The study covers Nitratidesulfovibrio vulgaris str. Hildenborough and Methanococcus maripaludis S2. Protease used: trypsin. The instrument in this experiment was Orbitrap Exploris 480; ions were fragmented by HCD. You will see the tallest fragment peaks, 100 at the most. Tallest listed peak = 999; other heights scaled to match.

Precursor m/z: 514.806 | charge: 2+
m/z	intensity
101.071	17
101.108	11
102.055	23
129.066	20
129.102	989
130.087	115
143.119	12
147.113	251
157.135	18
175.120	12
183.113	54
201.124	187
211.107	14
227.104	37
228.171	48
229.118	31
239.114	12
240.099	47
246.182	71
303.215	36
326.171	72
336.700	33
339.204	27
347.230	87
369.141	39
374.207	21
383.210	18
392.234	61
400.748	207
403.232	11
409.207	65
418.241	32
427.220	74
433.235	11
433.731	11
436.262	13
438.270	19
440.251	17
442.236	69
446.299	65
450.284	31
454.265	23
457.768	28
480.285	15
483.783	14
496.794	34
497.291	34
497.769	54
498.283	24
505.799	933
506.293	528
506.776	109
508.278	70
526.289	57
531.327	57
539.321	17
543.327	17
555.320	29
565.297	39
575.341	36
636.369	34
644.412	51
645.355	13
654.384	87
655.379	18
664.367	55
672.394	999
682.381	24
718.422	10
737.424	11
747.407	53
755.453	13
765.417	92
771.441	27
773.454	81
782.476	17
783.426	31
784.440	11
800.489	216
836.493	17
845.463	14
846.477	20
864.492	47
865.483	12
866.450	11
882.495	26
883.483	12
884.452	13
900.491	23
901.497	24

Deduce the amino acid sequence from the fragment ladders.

From precursor m/z 514.806 and charge 2+, the neutral mass comes to 1027.597 Da.

Reading the y ions from the C-terminus, with water plus a proton (19.018) as the start:
y1 147.113: +128.095 = K
y2 246.182: +99.069 = V
y3 347.230: +101.048 = T
y4 446.299: +99.069 = V
y5 575.341: +129.042 = E
y6 672.394: +97.053 = P
y7 800.489: +128.095 = K
Beyond the last y ion, up to the whole peptide (MH+): 228.12 = a mass that would fit D + L/I, or E + V

From the N-terminus, the b series, with one proton (1.007) as its origin:
b2 229.118: +228.111 = a mass that would fit D + L/I, or E + V, or M + P
b4 454.265: +225.147 = a mass that would fit K + P
b6 682.381: +228.116 = a mass that would fit D + L/I, or E + V
b7 783.426: +101.045 = T
b8 882.495: +99.069 = V
From the last b ion to the whole peptide (MH+ - H2O): 128.10 = K

From these steps alone: (228.111 Da)KPEVTVK.

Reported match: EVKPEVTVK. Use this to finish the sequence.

EV weighs 228.111, for the gap of 228.111.
Whole peptide: calculated 1027.591 Da, measured 1027.597.

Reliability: very high, 99%
Peak identities:
* 672.394 = y6
* 129.102 = y1-18
* 505.799 = precursor-18^2
* 506.293 = precursor-17^2
* 147.113 = y1
* 800.489 = y7
* 400.748 = y7^2
* 201.124 = a2
* 130.087 = y1-17
* 765.417 = b7-18
* 654.384 = y6-18
* 347.230 = y3
* 427.220 = PEVT internal
* 326.171 = PEV internal
* 246.182 = y2
* 446.299 = y4
* 392.234 = y7-17^2
* 526.289 = PEVTV internal
* 664.367 = b6-18
* 228.171 = y2-18
* 864.492 = b8-18
* 565.297 = b5-18
* 227.104 = PE internal
* 575.341 = y5
* 336.700 = y6^2
* 229.118 = b2
* 783.426 = b7
* 450.284 = y8^2
* 339.204 = b3-18
* 882.495 = b8
* 682.381 = b6
* 102.055 = a1
* 454.265 = b4
* 383.210 = b7-18^2
* 782.476 = y7-18
* 211.107 = b2-18
* 101.108 = Imm-K
* 433.235 = b8-17^2
Likely also present: QQELLDRK/2 at m/z 515.29, with y2 303.215, y3 418.241, y4 531.327, y5 644.412, y6 773.454